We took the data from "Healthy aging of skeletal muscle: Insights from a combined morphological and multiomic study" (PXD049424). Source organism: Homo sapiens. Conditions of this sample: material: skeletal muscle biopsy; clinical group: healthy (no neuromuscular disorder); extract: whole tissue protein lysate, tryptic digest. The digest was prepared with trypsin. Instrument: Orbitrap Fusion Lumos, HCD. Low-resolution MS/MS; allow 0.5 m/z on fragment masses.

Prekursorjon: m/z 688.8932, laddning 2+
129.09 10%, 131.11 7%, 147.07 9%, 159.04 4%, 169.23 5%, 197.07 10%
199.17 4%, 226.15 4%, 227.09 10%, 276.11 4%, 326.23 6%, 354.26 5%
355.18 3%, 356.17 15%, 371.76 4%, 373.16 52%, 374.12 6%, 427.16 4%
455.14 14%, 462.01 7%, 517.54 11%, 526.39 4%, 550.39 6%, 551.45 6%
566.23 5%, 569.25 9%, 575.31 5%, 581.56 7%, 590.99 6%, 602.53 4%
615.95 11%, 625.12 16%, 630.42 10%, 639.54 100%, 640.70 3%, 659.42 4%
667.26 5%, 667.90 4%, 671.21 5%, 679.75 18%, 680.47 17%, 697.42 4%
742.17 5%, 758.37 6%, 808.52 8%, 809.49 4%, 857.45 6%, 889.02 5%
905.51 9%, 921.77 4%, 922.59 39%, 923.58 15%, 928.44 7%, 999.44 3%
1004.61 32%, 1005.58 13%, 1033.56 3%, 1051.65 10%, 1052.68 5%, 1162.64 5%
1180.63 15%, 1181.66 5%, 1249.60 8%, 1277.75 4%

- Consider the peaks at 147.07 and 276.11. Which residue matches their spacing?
  The gap comes to 129.04. The residue that fits is glutamate (E), residue mass 129.04.

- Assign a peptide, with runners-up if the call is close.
    VPEEPKKPVPEK	0.99

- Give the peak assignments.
  - y1-18, 129.09
- y1, 147.07
- a2, 169.23
- b2, 197.07
- y2, 276.11
- b3, 326.23
- y3-17, 356.17
- y3, 373.16
- y3 M+1, 374.12
- a4, 427.16
- b4, 455.14
- y8^2, 462.01
- y9^2, 526.39
- y5, 569.25
- y10^2, 590.99
- b11^2, 615.95
- y11-18^2, 630.42
- y11^2, 639.54
- parent-18^2, 679.75
- y6, 697.42
- b7 or y7-17, 808.52
- b8, 905.51
- y8, 922.59
- y8 M+1, 923.58
- b9, 1004.61
- b9 M+1, 1005.58
- y9-18, 1033.56
- y9, 1051.65
- y9 M+1, 1052.68
- y10-18, 1162.64
- y10, 1180.63
- y10 M+1, 1181.66
- y11, 1277.75